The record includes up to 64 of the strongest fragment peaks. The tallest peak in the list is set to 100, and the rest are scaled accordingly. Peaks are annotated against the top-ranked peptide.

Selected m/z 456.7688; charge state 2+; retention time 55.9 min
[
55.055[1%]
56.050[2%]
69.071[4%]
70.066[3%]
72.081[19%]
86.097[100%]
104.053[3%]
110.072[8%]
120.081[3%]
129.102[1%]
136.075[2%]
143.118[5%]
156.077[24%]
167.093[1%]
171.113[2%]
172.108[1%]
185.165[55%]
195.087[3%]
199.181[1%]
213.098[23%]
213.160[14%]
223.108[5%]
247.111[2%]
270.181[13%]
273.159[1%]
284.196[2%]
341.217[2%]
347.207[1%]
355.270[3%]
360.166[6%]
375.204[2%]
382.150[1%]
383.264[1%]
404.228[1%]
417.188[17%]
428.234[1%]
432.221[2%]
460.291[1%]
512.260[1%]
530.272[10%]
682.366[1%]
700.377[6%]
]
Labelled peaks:
ion	m/z
Imm-V	72.081
Imm-L/I	86.097
Imm-H	110.072
Imm-F	120.081
internal GI-CO	143.118
y1	156.077
internal GI	171.113
a2	185.165
y2-H2O	195.087
y2	213.098
b2	213.160
b3	270.181
internal GII	284.196
internal GIIG	341.217
a4	355.270
y3	360.166
internal IGFG	375.204
b4	383.264
y4	417.188
y5	530.272
y7	700.377
Possible sequences:
1. IVGIIGFGH (prob. 99%)
Molecular formula: C44H69N11O10 | Error: +0.2 ppm | Backbone bonds with an ion: 7 of 8 | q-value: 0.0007 | Specificity: one end was not made by the enzyme

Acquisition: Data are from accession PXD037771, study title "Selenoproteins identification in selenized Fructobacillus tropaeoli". The sample was obtained from Fructobacillus tropaeoli. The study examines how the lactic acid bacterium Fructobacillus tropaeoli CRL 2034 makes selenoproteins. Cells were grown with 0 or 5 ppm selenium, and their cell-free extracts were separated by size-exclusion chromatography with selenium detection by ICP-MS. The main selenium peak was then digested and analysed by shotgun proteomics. Sample details: strain: CRL 2034; material: cell-free extract; medium: MRSf; time: 24 h growth; extract: size-exclusion chromatography selenium peak fraction, trypsin digest. The digestion used trypsin. Note that the data were acquired on Q Exactive HF with HCD fragmentation.